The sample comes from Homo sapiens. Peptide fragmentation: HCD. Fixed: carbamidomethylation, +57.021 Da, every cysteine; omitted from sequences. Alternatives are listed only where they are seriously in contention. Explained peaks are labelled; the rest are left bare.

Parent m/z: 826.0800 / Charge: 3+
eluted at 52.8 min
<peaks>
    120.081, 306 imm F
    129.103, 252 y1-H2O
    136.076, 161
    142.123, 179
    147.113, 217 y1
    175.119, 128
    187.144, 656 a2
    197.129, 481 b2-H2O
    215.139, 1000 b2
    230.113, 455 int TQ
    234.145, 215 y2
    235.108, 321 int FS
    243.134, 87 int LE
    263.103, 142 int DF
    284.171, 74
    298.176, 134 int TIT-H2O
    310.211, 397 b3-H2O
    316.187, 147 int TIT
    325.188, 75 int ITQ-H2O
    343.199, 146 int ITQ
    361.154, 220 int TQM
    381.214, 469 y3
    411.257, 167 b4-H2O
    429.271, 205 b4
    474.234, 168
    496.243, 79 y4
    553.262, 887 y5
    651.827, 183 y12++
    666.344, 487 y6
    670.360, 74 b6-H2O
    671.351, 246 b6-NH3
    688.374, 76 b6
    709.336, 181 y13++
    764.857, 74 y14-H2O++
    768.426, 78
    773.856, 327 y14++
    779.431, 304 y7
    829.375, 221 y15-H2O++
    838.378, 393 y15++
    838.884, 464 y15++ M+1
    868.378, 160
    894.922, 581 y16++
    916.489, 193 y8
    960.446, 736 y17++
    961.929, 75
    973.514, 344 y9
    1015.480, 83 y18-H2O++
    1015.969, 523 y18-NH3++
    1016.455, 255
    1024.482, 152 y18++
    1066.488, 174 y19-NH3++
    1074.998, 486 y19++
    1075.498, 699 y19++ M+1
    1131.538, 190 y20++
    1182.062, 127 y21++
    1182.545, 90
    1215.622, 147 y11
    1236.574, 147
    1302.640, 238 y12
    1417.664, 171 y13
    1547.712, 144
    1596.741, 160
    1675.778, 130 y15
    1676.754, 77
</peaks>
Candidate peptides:
1. ITITQMLEEDSNQGHLIGDFSK (confidence 90%)
Mods: none
Elemental formula: C106H170N28O38S
Monoisotopic mass: 2475.1952 Da
Share of listed intensity explained: 89%
Cleavages seen: 20 of 21
From protein: M-phase inducer phosphatase 3 (CDC25C, P30307)
Position in protein: 267-288